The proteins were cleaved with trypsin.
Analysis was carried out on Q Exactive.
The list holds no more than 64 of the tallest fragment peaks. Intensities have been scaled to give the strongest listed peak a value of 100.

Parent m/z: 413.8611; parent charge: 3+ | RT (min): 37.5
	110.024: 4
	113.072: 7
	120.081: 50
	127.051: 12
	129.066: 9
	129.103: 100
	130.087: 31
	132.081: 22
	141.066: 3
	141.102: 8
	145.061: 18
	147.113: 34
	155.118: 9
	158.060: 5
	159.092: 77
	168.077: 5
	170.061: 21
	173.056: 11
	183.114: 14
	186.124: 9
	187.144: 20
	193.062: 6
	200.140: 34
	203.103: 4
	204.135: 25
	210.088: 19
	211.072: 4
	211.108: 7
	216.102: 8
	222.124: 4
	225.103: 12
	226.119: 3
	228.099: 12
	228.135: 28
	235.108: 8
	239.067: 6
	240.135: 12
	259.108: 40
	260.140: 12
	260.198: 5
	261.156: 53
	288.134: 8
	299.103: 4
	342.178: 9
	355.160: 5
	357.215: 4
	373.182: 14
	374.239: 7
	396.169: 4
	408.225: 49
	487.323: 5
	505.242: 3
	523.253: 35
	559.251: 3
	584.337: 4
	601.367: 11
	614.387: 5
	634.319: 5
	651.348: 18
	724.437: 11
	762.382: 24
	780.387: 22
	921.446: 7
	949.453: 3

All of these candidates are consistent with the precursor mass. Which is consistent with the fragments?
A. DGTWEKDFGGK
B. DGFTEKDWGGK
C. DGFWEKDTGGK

Option A, DGTWEKDFGGK. Count the b and y ions that match: 8 for A, 4 for B and 4 for C.

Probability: 99%
Assignments: 120.081 = immonium F | 129.103 = y1-H2O | 130.087 = y1-NH3 | 145.061 = a2 | 147.113 = y1 | 159.092 = immonium W | 173.056 = b2 | 186.124 = y2-H2O | 204.135 = y2 | 260.140 = int TW-CO | 261.156 = y3 | 288.134 = int TW | 408.225 = y4 | 505.242 = y5-H2O | 523.253 = y5 | 559.251 = int WEKD | 634.319 = y6-NH3 | 651.348 = y6 | 762.382 = y7-H2O | 780.387 = y7
Probably mixed in: NLNLNIK (2+, m/z 414.75): 228.135 = b2 | 260.198 = y2 | 342.178 = b3 | 374.239 = y3 | 487.323 = y4 | 601.367 = y5